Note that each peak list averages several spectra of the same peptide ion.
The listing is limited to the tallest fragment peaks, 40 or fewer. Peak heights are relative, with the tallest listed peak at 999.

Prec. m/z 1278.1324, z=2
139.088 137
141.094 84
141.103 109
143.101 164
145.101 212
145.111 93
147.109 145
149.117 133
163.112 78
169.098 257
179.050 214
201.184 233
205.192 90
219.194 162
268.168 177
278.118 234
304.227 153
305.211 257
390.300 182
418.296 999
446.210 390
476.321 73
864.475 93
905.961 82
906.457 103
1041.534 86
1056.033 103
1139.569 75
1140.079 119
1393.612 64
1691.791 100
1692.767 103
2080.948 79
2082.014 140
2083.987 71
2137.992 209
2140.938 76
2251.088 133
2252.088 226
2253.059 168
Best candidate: (itraq8)-LGPYEFIC(cam)TGRPDEGIPAVC(cam) (0.90)
Elemental formula: C106[13C]7H175N28[15N]O34S2
Monoisotopic mass: 2554.2503 Da
Order not fixed by the main ion series: P3-E5, F6-D13, E14-I16, P17-A18
Peak annotations:
139.088 137 "?"
141.094 84 "?"
141.103 109 "int. PA-CO"
143.101 164 "?"
145.101 212 "?"
145.111 93 "?"
147.109 145 "?"
149.117 133 "?"
163.112 78 "?"
169.098 257 "int. PA"
179.050 214 "y1"
201.184 233 "?"
205.192 90 "?"
219.194 162 "?"
268.168 177 "int. GIP"
278.118 234 "y2"
304.227 153 "?"
305.211 257 "whole tag"
390.300 182 "a1"
418.296 999 "b1"
446.210 390 "y4"
476.321 73 "?"
864.475 93 "b5"
905.961 82 "b13++"
906.457 103 "b13++ isotope"
1041.534 86 "?"
1056.033 103 "?"
1139.569 75 "b18++"
1140.079 119 "b18++ isotope"
1393.612 64 "?"
1691.791 100 "y15"
1692.767 103 "y15 isotope"
2080.948 79 "y18"
2082.014 140 "?"
2083.987 71 "?"
2137.992 209 "y19"
2140.938 76 "?"
2251.088 133 "?"
2252.088 226 "?"
2253.059 168 "?"

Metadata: The specimen is from Escherichia coli. Peptide fragmentation: HCD.